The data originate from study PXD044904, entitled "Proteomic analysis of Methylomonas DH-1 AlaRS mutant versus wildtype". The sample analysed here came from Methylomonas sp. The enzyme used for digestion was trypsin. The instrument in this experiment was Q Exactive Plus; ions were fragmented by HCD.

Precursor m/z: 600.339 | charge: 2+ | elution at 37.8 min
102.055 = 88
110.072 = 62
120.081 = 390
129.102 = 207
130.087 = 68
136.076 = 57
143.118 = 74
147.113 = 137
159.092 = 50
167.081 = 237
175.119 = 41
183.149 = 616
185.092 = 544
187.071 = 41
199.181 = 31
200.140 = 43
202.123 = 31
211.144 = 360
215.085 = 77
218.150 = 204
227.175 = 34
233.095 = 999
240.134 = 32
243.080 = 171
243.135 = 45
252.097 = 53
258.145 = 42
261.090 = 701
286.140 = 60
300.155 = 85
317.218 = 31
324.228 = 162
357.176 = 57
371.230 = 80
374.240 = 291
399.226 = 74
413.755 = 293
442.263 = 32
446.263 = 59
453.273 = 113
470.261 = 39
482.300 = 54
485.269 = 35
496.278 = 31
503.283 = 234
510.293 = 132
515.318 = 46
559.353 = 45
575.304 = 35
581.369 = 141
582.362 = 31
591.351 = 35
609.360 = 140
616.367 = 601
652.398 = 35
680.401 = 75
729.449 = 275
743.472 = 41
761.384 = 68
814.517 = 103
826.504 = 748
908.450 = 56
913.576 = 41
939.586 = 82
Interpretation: EMLPILEGVAK
Certainty: 0.99
Mods: none | Calculated mass: 1198.6631 Da | Explained intensity: 72% | Cleavages seen: 9 of 10 | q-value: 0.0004 | Observed mass: 1198.663 Da
What each peak is:
| m/z | ion |
|---|---|
| 102.06 | a(1) |
| 129.10 | y(1)-H2O |
| 130.09 | y(1)-NH3 |
| 147.11 | y(1) |
| 183.15 | internal-LP-CO |
| 187.07 | internal-EG |
| 199.18 | internal-IL-CO |
| 200.14 | y(2)-H2O |
| 211.14 | internal-LP |
| 218.15 | y(2) |
| 227.18 | internal-IL |
| 233.10 | a(2) |
| 243.08 | b(2)-H2O |
| 243.14 | internal-LE |
| 261.09 | b(2) |
| 286.14 | internal-EGV |
| 300.16 | internal-LEG |
| 317.22 | y(3) |
| 324.23 | internal-LPI |
| 357.18 | internal-EGVA |
| 374.24 | y(4) |
| 399.23 | internal-LEGV |
| 413.76 | y(8)++ |
| 453.27 | internal-PILE |
| 485.27 | y(5)-H2O |
| 503.28 | y(5) |
| 510.29 | internal-PILEG |
| 609.36 | internal-PILEGV |
| 616.37 | y(6) |
| 729.45 | y(7) |
| 826.50 | y(8) |
| 939.59 | y(9) |